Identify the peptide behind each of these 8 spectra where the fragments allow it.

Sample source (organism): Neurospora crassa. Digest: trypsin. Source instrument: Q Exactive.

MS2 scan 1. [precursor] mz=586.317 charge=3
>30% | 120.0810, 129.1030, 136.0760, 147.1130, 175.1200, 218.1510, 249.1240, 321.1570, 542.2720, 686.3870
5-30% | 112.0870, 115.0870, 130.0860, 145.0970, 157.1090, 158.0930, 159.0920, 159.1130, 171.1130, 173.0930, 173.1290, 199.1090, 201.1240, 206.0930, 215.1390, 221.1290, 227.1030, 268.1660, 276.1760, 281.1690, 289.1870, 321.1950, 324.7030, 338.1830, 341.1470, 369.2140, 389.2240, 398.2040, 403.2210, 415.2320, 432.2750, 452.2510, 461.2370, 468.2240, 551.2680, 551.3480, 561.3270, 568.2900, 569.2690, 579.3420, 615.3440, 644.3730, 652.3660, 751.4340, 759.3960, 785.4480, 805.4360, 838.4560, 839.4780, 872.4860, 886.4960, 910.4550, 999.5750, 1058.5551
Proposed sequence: RFKFPENSVSLYAAK - confident, 99%
Peak identities: {"Imm-Y": 136.0760, "y1-H2O": 129.1030, "Imm-F": 120.0810, "y1": 147.1130, "y2": 218.1510, "b4-H2O 2+": 281.1690, "y1-NH3": 130.0860, "b4": 579.3420, "y6": 652.3660, "b6 2+": 403.2210, "y2-NH3": 201.1240, "y3": 289.1870, "a4": 551.3480, "y4": 452.2510, "y3 2+": 145.0970, "b3": 432.2750, "int(PEN)": 341.1470, "Imm-R-NH3": 112.0870, "b4-H2O": 561.3270, "b6": 805.4360, "y7": 751.4340}

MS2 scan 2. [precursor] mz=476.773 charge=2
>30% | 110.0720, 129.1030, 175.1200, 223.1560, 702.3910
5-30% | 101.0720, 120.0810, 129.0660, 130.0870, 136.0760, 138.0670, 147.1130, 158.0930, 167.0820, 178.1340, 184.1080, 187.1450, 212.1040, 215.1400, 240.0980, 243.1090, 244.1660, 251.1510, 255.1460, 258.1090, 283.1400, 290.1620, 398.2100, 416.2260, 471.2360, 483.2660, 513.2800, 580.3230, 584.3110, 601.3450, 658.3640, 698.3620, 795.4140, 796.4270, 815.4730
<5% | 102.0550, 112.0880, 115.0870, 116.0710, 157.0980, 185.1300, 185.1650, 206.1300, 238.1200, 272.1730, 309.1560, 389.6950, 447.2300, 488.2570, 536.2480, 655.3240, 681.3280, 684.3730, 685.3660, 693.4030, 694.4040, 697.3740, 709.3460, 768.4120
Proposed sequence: HITLNQAR - probable, 90%
Peak identities: {"Imm-H": 110.0720, "y6": 702.3910, "a2": 223.1560, "y1": 175.1200, "y7": 815.4730, "b2": 251.1510, "y5-NH3": 584.3110, "y5": 601.3450, "Imm-Q": 101.0720, "y1-NH3": 158.0930, "int(NQ)": 243.1090, "y4-NH3": 471.2360, "int(IT-CO)": 187.1450, "int(IT)": 215.1400, "b5 2+": 290.1620, "Imm-R-NH3": 112.0880, "y6-NH3": 685.3660, "y4": 488.2570, "y6-H2O": 684.3730}

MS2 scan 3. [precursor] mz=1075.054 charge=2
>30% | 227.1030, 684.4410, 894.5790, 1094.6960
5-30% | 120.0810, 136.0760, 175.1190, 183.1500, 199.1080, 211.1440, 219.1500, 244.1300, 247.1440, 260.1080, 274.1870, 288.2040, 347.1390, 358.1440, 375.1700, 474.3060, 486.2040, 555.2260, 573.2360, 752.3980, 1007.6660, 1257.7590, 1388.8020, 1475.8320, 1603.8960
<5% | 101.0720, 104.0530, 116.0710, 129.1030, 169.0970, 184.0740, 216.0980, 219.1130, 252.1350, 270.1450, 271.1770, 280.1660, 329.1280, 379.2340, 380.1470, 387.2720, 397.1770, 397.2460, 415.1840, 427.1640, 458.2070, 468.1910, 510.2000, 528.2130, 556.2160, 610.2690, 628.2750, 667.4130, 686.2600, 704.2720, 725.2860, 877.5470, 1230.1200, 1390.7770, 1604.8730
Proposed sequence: STPEMQSMYSLPLPISVIR - confident, 99%
Peak identities: {"y8": 894.5790, "int(PE)": 227.1030, "y6": 684.4410, "y10": 1094.6960, "y11": 1257.7590, "int(PEMQ)": 486.2040, "int(PEM)": 358.1440, "y9": 1007.6660, "y13": 1475.8320, "y1": 175.1190, "int(TP)": 199.1080, "y4": 474.3060, "y12": 1388.8020, "int(LP-CO)": 183.1500, "int(LP)": 211.1440, "int(PEMQS)": 573.2360, "Imm-Y": 136.0760, "y2": 288.2040, "int(MQ)": 260.1080, "int(MQS)": 347.1390, "y14": 1603.8960, "y6-NH3": 667.4130, "b4": 415.1840, "Imm-M": 104.0530, "int(PISV)": 397.2460, "b4-H2O": 397.1770, "b5-H2O": 528.2130, "int(QSMY)": 510.2000, "int(MQS-H2O)": 329.1280, "y8-NH3": 877.5470, "int(QS)": 216.0980, "y3": 387.2720, "y2-NH3": 271.1770, "int(PEMQSM)": 704.2720, "Imm-Q": 101.0720}

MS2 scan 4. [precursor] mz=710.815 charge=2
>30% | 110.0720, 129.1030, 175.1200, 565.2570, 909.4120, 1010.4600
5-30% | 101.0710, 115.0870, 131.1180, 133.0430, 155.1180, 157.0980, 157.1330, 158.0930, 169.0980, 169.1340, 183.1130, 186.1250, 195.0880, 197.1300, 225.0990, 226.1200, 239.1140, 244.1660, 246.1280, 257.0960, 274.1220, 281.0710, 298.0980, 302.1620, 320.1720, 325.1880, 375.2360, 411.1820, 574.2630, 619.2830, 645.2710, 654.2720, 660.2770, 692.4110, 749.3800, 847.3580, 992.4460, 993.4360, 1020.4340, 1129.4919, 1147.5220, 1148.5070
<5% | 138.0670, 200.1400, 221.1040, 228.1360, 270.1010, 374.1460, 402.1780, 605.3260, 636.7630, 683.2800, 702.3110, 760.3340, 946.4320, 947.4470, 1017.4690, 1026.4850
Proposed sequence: IC[Carbamidomethyl]HTC[Carbamidomethyl]GSTELSR - confident, 99%
Peak identities: {"Imm-H": 110.0720, "y9": 1010.4600, "y8": 909.4120, "y10-H2O 2+": 565.2570, "y1": 175.1200, "int(C[Carbamidomethyl]H)": 298.0980, "a2": 246.1280, "y7": 749.3800, "y10": 1147.5220, "y10 2+": 574.2630, "int(HT)": 239.1140, "y9-H2O": 992.4460, "y3": 375.2360, "b3": 411.1820, "y11-H2O 2+": 645.2710, "b2": 274.1220, "y11 2+": 654.2720, "Imm-C(cam)": 133.0430, "y1-NH3": 158.0930, "y9-NH3": 993.4360, "int(C[Carbamidomethyl]H-CO)": 270.1010, "p-NH3 2+": 702.3110, "y5": 605.3260, "int(HT-H2O)": 221.1040}

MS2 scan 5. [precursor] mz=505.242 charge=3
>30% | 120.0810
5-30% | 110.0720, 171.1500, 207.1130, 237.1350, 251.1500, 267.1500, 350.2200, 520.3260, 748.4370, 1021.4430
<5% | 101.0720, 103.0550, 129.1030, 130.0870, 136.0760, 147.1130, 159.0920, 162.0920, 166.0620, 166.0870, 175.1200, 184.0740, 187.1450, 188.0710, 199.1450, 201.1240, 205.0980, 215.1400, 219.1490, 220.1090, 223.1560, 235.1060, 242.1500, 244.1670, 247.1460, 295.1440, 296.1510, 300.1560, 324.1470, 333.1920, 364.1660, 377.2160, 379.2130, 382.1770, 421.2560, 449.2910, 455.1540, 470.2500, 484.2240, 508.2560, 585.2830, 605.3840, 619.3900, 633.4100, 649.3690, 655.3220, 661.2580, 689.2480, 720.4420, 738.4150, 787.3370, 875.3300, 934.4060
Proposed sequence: VVFFSFSDDHWK - confident, 99%
Peak identities: {"Imm-F": 120.0810, "a2": 171.1500, "int(FF-CO)": 267.1500, "Imm-H": 110.0720, "int(FS-CO)": 207.1130, "y8": 1021.4430, "y6": 787.3370, "b2": 199.1450, "y1-H2O": 129.1030, "Imm-W": 159.0920, "y3": 470.2500, "int(FF)": 295.1440, "y2": 333.1920, "int(VF-CO)": 219.1490, "int(HW)": 324.1470, "int(FFS-H2O)": 364.1660, "int(SDDH)": 455.1540, "y4": 585.2830, "int(FS)": 235.1060, "y7": 934.4060, "y1-NH3": 130.0870, "int(VF)": 247.1460, "int(HW-CO)": 296.1510, "y1": 147.1130, "int(FFS)": 382.1770}

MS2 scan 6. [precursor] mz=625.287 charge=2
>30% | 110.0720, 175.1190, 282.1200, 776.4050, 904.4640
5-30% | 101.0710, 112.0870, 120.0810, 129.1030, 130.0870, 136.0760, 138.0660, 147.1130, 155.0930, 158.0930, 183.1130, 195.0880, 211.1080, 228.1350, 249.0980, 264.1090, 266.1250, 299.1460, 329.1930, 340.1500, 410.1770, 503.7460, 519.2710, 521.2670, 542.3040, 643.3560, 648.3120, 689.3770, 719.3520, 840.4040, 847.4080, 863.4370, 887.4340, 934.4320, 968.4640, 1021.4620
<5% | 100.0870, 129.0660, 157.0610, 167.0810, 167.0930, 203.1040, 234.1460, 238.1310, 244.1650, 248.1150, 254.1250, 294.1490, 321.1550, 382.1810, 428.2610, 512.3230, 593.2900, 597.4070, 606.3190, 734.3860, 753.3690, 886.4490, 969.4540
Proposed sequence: SGHQSFNVAM[Oxidation]R - probable, 90%
Peak identities: {"Imm-H": 110.0720, "y7-CH4SO": 776.4050, "y8-CH4SO": 904.4640, "b3": 282.1200, "y1": 175.1190, "b3-H2O": 264.1090, "y7": 840.4040, "y6-CH4SO": 689.3770, "Imm-F": 120.0810, "y8": 968.4640, "b4": 410.1770, "Imm-Q": 101.0710, "y3-CH4SO": 329.1930, "y1-NH3": 158.0930, "y5-CH4SO": 542.3040, "Imm-R-NH3": 112.0870, "y6": 753.3690, "p-CH4SO 2+": 593.2900, "y4-CH4SO": 428.2610, "a3": 254.1250, "a4": 382.1810}

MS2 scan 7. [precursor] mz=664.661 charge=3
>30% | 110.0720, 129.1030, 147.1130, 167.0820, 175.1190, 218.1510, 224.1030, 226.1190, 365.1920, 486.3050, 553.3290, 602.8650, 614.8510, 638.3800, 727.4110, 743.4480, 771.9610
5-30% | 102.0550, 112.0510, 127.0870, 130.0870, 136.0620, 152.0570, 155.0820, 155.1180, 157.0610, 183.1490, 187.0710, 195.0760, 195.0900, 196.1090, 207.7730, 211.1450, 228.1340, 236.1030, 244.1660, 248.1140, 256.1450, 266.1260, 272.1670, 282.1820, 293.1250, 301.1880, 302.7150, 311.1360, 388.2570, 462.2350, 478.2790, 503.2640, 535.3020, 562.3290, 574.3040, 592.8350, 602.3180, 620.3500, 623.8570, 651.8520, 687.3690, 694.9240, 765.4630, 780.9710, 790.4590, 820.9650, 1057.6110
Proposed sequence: SS[Phospho]PGPLAVPSRPVT[Phospho]PTLR - possible, 60%; alternatively S[Phospho]SPGPLAVPSRPVT[Phospho]PTLR - unlikely, 25%; alternatively SS[Phospho]PGPLAVPS[Phospho]RPVTPTLR - unlikely, 5%
The site of the modification is ambiguous.
Peak identities under the best match: {"y15-H3PO4 2+": 771.9610, "y4": 486.3050, "y1": 175.1190, "y12-H3PO4 2+": 638.3800, "y10-H3PO4 2+": 553.3290, "y14-H3PO4 2+": 743.4480, "y11-H3PO4 2+": 602.8650, "y10 2+": 602.3180, "int(PLA)": 282.1820, "y13-H3PO4 2+": 694.9240, "y12 2+": 687.3690, "b4-H3PO4": 311.1360, "y11 2+": 651.8520, "b2-H3PO4": 157.0610, "y7-H3PO4": 765.4630}

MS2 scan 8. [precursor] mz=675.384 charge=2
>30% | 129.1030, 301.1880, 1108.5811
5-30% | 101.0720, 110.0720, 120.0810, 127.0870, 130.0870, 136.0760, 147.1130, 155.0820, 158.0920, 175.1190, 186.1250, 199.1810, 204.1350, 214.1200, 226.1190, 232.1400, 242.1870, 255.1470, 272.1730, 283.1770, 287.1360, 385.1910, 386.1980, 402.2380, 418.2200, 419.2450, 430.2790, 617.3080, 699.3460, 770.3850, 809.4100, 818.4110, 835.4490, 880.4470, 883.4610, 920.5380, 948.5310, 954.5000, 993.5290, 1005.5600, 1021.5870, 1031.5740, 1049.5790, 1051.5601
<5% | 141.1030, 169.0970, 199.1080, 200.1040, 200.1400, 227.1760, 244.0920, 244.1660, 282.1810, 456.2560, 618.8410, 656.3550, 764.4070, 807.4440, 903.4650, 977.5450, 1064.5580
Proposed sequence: LKGPALATYYPR - confident, 99%
Peak identities: {"y10": 1108.5811, "y6": 770.3850, "y1": 175.1190, "Imm-Y": 136.0760, "y9": 1051.5601, "int(GPA)": 226.1190, "y7": 883.4610, "y8": 954.5000, "y5": 699.3460, "b2": 242.1870, "int(KGP)": 283.1770, "y2-NH3": 255.1470, "y2": 272.1730, "y1-NH3": 158.0920, "y11 2+": 618.8410, "b3-NH3": 282.1810}
Probably co-isolated: YVRPTFAITPGK, charge 2, m/z 675.38; its peaks: y1 147.1130, y2 204.1350, y3 301.1880, y4 402.2380, b6 764.4070, b7 835.4490, b8 948.5310, b9 1049.5790